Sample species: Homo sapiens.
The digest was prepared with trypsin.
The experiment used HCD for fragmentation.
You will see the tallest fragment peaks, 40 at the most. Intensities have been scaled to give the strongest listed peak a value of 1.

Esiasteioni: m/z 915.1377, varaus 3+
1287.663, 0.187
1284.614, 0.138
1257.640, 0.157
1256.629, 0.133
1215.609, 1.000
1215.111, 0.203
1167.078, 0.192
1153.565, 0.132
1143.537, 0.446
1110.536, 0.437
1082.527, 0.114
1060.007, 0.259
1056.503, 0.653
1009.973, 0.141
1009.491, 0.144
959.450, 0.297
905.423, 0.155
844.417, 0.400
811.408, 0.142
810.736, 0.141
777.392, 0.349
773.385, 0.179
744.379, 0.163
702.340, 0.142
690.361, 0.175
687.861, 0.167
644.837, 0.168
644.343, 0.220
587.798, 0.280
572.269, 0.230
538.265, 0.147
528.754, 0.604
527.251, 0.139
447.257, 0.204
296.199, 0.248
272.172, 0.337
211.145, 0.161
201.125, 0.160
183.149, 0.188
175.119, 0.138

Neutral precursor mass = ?
(m/z − 1.00728) × 3 = 2742.391 Da.

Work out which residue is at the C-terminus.
Arginine [R].

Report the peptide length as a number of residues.
A total of 25 residues.

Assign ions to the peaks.
175.119 (y1+), 272.172 (y2+), 702.340 (y6+), 773.385 (y7+), 844.417 (y8+), 959.450 (y9+), 1056.503 (y10+), 528.754 (y10++), 1143.537 (y11+), 572.269 (y11++), 1256.629 (y12+), 1009.491 (y18++), 1060.007 (y19++), 1110.536 (y20++), 1167.078 (y21++), 1215.609 (y22++), 810.736 (y22+++), 201.125 (b2+), 296.199 (b3-H2O+), 1257.640 (b11-NH3+), 183.149 (int(LP-CO)), 211.145 (int(LP)), 527.251 (int(PDAAAT))

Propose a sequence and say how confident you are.
LSLPLTTNYRDNVISPDAAATEEPR - 0.99